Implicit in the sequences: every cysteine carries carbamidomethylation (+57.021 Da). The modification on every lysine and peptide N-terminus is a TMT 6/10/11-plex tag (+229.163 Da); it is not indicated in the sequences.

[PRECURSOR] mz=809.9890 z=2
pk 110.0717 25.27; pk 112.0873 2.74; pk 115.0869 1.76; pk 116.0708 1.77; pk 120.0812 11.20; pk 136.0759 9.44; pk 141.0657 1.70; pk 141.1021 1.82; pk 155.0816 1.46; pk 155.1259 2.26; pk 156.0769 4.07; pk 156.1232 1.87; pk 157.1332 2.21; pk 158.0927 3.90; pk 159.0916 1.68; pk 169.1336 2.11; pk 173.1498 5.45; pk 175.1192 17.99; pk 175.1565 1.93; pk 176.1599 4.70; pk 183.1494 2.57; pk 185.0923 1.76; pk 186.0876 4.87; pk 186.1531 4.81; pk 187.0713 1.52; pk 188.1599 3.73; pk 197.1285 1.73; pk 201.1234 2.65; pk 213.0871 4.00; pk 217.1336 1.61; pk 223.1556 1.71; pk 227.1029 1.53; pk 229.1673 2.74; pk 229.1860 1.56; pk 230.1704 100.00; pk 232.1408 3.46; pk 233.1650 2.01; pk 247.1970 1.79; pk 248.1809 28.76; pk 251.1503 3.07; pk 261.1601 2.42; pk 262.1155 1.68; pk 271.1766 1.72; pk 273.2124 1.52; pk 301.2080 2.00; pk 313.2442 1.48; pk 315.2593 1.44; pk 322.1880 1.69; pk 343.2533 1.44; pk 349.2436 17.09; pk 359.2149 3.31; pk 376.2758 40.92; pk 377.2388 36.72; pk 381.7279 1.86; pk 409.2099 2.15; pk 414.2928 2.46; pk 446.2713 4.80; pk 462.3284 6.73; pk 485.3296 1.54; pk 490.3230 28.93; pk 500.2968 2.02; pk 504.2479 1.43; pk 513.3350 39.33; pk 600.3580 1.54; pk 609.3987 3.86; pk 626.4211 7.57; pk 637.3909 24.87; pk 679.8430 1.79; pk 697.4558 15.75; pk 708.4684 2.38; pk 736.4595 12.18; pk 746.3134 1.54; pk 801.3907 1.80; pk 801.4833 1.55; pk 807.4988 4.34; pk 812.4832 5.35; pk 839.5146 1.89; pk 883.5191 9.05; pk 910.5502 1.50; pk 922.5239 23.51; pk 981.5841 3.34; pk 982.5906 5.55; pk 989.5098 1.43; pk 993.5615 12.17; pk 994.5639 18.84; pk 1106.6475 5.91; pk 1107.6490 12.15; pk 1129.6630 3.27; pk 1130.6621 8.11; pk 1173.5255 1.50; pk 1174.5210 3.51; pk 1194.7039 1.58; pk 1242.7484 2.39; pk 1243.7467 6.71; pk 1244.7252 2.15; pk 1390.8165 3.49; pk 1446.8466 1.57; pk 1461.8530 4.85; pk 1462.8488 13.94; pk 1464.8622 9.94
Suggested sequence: FLFVADAIHK
P(correct): 99%
Other contenders: none
PTMs: only the fixed ones | Formula: C73[13C]8H125N15[15N]2O17 | Monoisotopic mass: 1617.9648 Da | Share of listed intensity explained: 63% | Source protein: Ribulose bisphosphate carboxylase large chain (cbbL, Q31NB3) | Protein's organism: Synechococcus elongatus
Annotated peaks: 376.2758 is y1+ +K | 513.3350 is y2+ +H | 626.4211 is y3+ +I | 697.4558 is y4+ +A | 812.4832 is y5+ +D | 883.5191 is y6+ +A | 982.5906 is y7+ +V | 1129.6630 is y8+ +F | 1242.7484 is y9+ +L | 377.2388 is b1+ +F | 490.3230 is b2+ +L | 637.3909 is b3+ +F | 736.4595 is b4+ +V | 807.4988 is b5+ +A | 922.5239 is b6+ +D | 993.5615 is b7+ +A | 1106.6475 is b8+ +I | 349.2436 is a1+ | 462.3284 is a2+ | 609.3987 is a3+ | 708.4684 is a4+ | 801.4833 is precursor-NH3++ | 187.0713 is internal AD | 223.1556 is internal IH-CO | 233.1650 is internal LF-CO | 251.1503 is internal IH | 261.1601 is internal LF | 322.1880 is internal AIH | 110.0717 is H immonium | 120.0812 is F immonium | 230.1704 is intact tag

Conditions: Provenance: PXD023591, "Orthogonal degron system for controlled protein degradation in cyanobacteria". Sample source (organism): Synechococcus elongatus PCC 7942 = FACHB-805. Recorded for this sample: strain: PCC 7942; method: TMT labelling, nanoLC-MS/MS Q Exactive HF-X, HCD DDA; mixed conditions: uninduced, 2 h induced, 4 h induced degron system (3 replicates each). Enzymatic digestion was performed using trypsin.